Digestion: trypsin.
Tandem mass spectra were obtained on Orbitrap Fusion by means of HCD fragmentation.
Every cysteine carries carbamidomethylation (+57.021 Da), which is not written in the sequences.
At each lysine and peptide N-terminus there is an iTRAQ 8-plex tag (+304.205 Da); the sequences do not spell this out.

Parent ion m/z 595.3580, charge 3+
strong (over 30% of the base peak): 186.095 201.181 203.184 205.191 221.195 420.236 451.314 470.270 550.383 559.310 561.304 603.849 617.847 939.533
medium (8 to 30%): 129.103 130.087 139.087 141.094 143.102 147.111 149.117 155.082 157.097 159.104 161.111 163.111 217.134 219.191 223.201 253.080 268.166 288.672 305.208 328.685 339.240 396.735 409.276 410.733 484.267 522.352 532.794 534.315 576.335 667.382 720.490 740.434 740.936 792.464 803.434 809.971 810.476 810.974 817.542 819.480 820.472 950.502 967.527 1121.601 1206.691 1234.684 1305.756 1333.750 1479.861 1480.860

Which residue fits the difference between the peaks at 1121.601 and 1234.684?
The peaks are 113.083 apart, matching leucine or isoleucine (L/I) with residue mass 113.084.

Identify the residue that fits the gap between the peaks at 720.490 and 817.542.
They sit 97.052 apart, and that matches proline (P) (residue mass 97.053).

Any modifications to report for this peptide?
Modifications to report: none.

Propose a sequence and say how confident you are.
DRPFFPGLVK - secure

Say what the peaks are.
  155.082 int(PG)
  268.166 int(PGL)
  288.672 b2++
  328.685 b3-NH3++
  409.276 y5++
  410.733 b4++
  420.236 b1
  451.314 y1
  484.267 b5++
  532.794 b6++
  550.383 y2
  559.310 b2-NH3
  561.304 b7++
  576.335 b2
  617.847 b8++
  667.382 b9++
  720.490 y4
  803.434 b4-NH3
  817.542 y5
  939.533 a5
  950.502 b5-NH3
  967.527 b5
  1121.601 b7
  1206.691 a8
  1234.684 b8
  1305.756 a9
  1333.750 b9

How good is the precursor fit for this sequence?
The computed m/z is 595.3608; the error is therefore -4.7 ppm.